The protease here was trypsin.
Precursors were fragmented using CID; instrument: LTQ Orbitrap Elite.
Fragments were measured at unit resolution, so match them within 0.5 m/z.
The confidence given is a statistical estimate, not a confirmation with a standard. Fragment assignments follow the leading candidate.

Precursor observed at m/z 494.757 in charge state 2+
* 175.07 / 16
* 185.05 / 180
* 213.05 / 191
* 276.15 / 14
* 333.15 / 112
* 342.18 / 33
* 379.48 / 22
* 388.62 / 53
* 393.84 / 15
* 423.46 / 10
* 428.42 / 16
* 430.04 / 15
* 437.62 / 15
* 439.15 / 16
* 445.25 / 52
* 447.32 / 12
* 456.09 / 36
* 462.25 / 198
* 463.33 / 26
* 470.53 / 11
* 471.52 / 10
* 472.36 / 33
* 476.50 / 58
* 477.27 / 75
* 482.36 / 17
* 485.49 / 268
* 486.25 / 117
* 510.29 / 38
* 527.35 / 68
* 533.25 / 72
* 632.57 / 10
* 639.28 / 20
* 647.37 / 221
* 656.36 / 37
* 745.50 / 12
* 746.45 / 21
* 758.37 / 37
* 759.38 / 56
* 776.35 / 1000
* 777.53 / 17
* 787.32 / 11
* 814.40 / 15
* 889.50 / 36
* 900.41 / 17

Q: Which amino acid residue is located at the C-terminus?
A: R, that is, arginine.

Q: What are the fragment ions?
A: [(175.07, "y1+"), (185.05, "a2+"), (213.05, "b2+"), (276.15, "y2+"), (333.15, "y3+"), (342.18, "b3+"), (388.62, "y7++"), (462.25, "y4+"), (463.33, "y4+ iso1"), (485.49, "precursor-H2O++"), (510.29, "b5-NH3+"), (527.35, "b5+"), (533.25, "y5+"), (647.37, "y6+"), (656.36, "b6+"), (758.37, "y7-H2O+"), (759.38, "y7-NH3+"), (776.35, "y7+"), (777.53, "y7+ iso1"), (814.40, "b8+"), (889.50, "y8+")]

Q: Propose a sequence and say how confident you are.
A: VIENAEGTR (confidence 0.99)

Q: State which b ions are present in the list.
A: b2, b3, b5, b6 and b8.

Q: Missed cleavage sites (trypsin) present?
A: Missed cleavages: none.

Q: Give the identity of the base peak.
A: At m/z 776.35: y7+, corresponding to the last 7 residues (ENAEGTR), charge 1+.